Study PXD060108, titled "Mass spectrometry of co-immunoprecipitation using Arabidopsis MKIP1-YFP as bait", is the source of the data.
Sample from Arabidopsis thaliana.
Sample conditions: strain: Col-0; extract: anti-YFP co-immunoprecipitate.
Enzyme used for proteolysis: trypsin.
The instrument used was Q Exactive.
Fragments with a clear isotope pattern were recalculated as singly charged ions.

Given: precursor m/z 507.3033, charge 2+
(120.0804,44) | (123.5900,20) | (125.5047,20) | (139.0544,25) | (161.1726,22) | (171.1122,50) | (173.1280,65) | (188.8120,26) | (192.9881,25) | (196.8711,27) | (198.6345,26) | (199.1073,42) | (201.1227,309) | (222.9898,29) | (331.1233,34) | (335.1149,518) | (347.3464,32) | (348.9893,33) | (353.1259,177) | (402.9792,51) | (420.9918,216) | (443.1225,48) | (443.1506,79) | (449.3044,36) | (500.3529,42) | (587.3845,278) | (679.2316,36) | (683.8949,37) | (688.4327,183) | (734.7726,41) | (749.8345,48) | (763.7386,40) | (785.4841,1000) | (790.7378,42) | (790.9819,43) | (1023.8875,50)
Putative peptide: DLPTSLLVR 99%
Chemical formula: C45H80N12O14 | Matched intensity: 50%
Fragment ions:
y_4: 500.3529
y_5: 587.3845
y_6: 688.4327
y_7: 785.4841
a_2: 201.1227
int PT-CO: 171.1122
int PT: 199.1073